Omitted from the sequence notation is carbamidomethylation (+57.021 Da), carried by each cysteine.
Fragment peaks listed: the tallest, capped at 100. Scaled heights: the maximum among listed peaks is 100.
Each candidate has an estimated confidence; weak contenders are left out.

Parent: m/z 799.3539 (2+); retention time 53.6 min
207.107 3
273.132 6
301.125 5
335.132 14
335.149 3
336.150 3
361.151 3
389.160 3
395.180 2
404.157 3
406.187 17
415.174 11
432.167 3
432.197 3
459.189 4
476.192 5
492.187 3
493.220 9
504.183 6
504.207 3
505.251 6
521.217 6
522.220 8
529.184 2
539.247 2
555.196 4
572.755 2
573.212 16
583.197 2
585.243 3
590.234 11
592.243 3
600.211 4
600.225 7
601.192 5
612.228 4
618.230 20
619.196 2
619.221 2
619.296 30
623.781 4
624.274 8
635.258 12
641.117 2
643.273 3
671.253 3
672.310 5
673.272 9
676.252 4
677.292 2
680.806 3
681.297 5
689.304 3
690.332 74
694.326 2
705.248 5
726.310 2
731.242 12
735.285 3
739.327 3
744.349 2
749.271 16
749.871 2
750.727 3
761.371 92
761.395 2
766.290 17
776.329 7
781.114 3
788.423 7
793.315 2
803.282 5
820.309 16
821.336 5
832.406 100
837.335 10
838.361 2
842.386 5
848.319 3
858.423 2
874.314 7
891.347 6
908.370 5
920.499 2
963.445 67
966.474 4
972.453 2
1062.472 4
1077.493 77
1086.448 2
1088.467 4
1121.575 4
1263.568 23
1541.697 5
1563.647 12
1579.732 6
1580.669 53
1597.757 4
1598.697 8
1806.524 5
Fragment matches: y2 +CR 335.149, y3 +A 406.187, y4 +V 505.251, y5 +N 619.296, y6 +A 690.332, y7 +A 761.371, y8 +A 832.406, y9 +M 963.445, y10 +N 1077.493, y10(2+) 539.247, y12(2+) +NW 689.304, b3 +GYN 335.132, b4 +W 521.217, b5 +N 635.258, b6 +M 766.290, b7 +A 837.335, b8 +A 908.370, b12 1263.568, y3-NH3 389.160, y7-NH3 744.349, y11-NH3(2+) 623.781, y12-NH3(2+) 680.806, b4-NH3 504.183, b5-NH3 618.230, b6-NH3 749.271, b7-NH3 820.309, b8-NH3 891.347, a4 493.220, NWN internal 415.174, WNM internal 432.167
Candidate: GYNWNMAAANVACR - high, 99%
Modified residues: only the fixed ones; Elemental formula: C67H100N22O20S2; Mass error: +0.4 ppm; Bonds covered: 11 of 13; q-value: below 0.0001; Order taken from the database: G1-Y2, C13-R14

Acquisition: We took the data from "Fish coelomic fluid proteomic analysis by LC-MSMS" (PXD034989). Digestion protease: trypsin. What were the spectra measured on? timsTOF Pro.